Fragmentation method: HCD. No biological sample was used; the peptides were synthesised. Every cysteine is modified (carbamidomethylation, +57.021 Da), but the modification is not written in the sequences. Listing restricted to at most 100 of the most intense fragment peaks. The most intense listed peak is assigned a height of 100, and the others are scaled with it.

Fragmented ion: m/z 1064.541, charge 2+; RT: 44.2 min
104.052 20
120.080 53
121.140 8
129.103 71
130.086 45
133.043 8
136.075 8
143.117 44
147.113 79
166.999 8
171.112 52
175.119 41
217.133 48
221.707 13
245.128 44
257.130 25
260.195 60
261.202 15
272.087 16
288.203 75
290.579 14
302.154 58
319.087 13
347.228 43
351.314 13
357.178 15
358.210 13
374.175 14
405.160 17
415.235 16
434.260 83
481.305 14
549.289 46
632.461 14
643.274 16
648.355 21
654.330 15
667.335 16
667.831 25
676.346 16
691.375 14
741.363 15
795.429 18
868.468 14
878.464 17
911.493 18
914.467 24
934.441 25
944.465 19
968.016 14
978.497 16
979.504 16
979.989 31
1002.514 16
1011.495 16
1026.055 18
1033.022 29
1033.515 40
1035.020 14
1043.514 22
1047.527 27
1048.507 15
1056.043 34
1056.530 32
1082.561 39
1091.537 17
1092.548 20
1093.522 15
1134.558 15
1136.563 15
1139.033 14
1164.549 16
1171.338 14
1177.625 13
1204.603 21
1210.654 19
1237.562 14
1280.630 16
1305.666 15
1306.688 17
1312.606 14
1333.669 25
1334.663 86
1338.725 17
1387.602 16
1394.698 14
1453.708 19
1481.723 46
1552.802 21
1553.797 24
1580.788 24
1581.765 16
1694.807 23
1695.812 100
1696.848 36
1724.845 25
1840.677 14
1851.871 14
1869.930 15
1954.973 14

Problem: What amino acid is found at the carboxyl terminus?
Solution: It is lysine (K).

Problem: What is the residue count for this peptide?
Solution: Peptide length = 18 residues.

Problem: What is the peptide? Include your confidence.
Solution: AVMLENYRNLEFVDSSLK
ID confidence: 0.99

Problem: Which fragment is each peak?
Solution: 147.113 y1; 260.195 y2; 347.228 y3; 434.260 y4; 549.289 y5; 648.355 y6; 795.429 y7; 979.504 y16²⁺; 171.112 b2; 302.154 b3; 415.235 b4; 1091.537 b9; 1204.603 b10; 1333.669 b11; 667.335 b11²⁺; 1694.807 b14; 129.103 y1-H2O; 130.086 y1-NH3; 1134.558 y10-NH3; 1453.708 y12-NH3; 1695.812 y14-H2O; 1696.848 y14-NH3; 1851.871 b16-NH3; 143.117 a2; 1305.666 a11; 1056.043 parent-NH3²⁺; 357.178 LEN internal; 374.175 MLE internal; 104.052 imm(M); 120.080 imm(F); 136.075 imm(Y); 667.831 b11²⁺ isotope; 1092.548 b9 isotope

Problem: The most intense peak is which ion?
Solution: m/z 1695.812, ion y14-H2O, the last 14 residues (ENYRNLEFVDSSLK), charge 1+ after loss of water.

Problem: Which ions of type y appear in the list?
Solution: y1, y2, y3, y4, y5, y6, y7 and y16.

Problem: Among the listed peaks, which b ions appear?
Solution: b2, b3, b4, b9, b10, b11 and b14.